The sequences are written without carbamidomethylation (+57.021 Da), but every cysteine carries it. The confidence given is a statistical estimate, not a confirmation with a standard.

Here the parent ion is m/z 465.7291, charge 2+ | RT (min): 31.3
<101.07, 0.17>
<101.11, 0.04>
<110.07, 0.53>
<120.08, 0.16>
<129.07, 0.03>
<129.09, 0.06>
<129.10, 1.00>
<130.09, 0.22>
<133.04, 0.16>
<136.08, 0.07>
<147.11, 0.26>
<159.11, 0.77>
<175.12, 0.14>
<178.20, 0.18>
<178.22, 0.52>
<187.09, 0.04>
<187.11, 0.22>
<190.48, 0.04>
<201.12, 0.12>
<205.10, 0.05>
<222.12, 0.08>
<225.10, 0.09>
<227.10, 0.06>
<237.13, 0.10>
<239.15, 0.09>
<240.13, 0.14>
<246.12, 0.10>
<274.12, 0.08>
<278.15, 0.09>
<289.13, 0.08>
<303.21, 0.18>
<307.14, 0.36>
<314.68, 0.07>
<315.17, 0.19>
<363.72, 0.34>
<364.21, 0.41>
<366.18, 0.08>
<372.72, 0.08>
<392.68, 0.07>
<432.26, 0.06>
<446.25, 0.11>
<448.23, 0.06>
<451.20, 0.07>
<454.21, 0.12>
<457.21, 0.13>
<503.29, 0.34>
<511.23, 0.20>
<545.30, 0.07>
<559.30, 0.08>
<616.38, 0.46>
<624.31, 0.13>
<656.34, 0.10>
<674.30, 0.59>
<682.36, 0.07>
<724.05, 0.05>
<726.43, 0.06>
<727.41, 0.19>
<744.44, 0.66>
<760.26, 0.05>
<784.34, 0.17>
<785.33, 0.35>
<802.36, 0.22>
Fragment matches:
Imm-Q 101.07
a1 101.11
Imm-F 120.08
y1-H2O 129.10
y1-NH3 130.09
Imm-C(cam) 133.04
Imm-Y 136.08
y1 147.11
b2-H2O 239.15
b2-NH3 240.13
y2-H2O 289.13
y2 307.14
b6++ 392.68
y3 454.21
parent-NH3++ 457.21
y4 511.23
b5 624.31
y5 674.30
b6 784.34
y6-NH3 785.33
y6 802.36
Sequence: KQYGFCK
Probability correct: 99%
Elemental formula: C42H63N11O11S
Calculated monoisotopic mass: 929.4429 Da
Precursor error: +0.8 ppm
Bonds covered: 6 of 6
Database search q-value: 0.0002
Residues the ladder does not order: none
Another precursor seems to contribute: SVQLAEKR, charge 2, m/z 465.77; its peaks: y1 175.12, b2 187.11, y2 303.21, b3 315.17, y3 432.26, y4 503.29, y5 616.38, y6 744.44

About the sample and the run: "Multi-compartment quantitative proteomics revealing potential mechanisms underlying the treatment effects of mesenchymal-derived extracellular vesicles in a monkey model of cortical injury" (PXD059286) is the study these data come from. The sample under study is from Macaca mulatta. Recorded for this sample: material: depleted plasma; health: cortical injury of primary motor cortex; time: 14 days after injury (before second infusion). For digestion, trypsin was used. The measurements used Orbitrap Fusion Lumos as the mass spectrometer and HCD for fragmentation.